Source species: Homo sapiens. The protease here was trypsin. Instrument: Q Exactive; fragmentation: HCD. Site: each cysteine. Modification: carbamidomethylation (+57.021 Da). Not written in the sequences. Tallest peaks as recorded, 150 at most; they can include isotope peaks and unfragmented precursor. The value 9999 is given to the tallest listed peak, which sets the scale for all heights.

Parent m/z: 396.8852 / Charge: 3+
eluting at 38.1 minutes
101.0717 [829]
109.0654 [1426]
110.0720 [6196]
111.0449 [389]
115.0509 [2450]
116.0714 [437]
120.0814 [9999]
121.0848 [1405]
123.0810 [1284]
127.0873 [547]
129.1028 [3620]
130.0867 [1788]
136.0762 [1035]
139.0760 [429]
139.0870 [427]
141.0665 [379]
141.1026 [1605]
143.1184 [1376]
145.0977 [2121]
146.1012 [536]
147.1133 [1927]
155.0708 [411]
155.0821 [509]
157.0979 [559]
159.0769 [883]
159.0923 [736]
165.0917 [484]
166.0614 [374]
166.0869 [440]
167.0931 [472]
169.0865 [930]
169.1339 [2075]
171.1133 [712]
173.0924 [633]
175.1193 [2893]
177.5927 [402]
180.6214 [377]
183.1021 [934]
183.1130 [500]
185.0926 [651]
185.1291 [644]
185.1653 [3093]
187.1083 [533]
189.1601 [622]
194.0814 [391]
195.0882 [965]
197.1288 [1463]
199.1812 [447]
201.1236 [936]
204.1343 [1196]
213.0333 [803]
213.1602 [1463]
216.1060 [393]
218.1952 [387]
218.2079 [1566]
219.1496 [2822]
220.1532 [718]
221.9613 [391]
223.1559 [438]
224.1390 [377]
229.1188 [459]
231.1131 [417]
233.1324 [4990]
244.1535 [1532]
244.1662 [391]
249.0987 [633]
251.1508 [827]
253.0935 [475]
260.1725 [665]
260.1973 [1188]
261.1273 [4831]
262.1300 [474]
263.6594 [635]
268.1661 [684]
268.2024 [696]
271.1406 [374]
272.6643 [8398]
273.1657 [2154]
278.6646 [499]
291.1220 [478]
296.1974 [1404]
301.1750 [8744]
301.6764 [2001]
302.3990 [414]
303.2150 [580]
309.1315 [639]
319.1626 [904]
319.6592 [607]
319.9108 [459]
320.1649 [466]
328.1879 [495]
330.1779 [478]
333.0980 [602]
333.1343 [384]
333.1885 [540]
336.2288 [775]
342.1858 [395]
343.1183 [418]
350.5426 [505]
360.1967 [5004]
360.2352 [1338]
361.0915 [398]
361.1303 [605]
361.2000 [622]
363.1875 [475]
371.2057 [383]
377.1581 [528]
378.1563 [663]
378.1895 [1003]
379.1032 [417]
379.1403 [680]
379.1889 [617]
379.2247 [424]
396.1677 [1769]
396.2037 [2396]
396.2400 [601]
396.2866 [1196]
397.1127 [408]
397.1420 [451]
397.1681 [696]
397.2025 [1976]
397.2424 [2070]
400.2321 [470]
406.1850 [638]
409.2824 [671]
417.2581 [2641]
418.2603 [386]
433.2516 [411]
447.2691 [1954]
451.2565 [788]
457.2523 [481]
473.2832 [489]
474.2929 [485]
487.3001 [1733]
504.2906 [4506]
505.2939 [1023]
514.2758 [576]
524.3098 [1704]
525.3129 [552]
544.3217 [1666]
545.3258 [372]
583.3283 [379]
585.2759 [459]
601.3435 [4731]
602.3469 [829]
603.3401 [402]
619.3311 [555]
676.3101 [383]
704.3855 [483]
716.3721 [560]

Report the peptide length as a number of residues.
Peptide length = 9 residues.

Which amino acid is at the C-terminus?
The residue is arginine (R).

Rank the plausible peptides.
M(+15.99)LVLDPSK(+114.04)R - 99%

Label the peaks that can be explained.
mz,ion
301.1750,y4^2
360.1967,b3
233.1324,a2
261.1273,b2
601.3435,y4
504.2906,y3
175.1193,y1
417.2581,y2
301.6764,y4^2 iso1
524.3098,b5-64
197.1288,b2-64
296.1974,b3-64
505.2939,y3 iso1
602.3469,y4 iso1
409.2824,b4-64
716.3721,y5
525.3129,b5-64 iso1
328.1879,int VLD
473.2832,b4
262.1300,b2 iso1
400.2321,y2-17
342.1858,b3-18
418.2603,y2 iso1
583.3283,y4-18

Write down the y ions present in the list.
y1, y2, y3, y4 and y5.

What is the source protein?
Serine/threonine-protein kinase SIK2 (SIK2, Q9H0K1), residues 251 to 259.

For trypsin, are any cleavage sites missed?
Count: 0.

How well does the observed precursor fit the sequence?
Error +0.4 ppm vs. calculated m/z 396.8850.